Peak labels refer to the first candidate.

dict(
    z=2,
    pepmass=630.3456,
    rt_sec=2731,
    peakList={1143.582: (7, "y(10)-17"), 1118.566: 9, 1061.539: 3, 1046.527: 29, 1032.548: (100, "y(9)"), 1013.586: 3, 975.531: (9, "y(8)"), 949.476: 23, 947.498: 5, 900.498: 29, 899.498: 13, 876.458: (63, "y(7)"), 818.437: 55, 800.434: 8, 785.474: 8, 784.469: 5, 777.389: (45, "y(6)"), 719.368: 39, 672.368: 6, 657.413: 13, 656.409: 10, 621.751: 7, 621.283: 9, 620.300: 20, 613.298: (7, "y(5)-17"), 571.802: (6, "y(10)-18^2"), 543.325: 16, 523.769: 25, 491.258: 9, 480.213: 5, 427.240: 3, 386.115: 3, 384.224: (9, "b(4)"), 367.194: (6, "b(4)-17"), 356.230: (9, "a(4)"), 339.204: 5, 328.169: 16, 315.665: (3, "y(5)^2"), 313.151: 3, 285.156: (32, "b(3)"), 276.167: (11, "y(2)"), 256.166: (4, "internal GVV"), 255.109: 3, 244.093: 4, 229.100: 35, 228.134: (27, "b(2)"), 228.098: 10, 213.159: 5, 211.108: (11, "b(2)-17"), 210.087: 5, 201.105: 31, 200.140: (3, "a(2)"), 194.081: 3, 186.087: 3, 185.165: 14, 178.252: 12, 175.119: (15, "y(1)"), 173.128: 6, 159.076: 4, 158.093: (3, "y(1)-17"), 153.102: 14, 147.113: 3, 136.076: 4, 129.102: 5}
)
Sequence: VQGVVFPQETR, 0.90
Explained intensity: 41%; Bond coverage: 7 of 10; Observed mass: 1258.677 Da

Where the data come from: Species: Moorella thermoacetica ATCC 39073. Experimental condition: strain: ATCC 39073. Cleaved with trypsin. For these measurements the instrument was Orbitrap Fusion Lumos and fragmentation was done by HCD.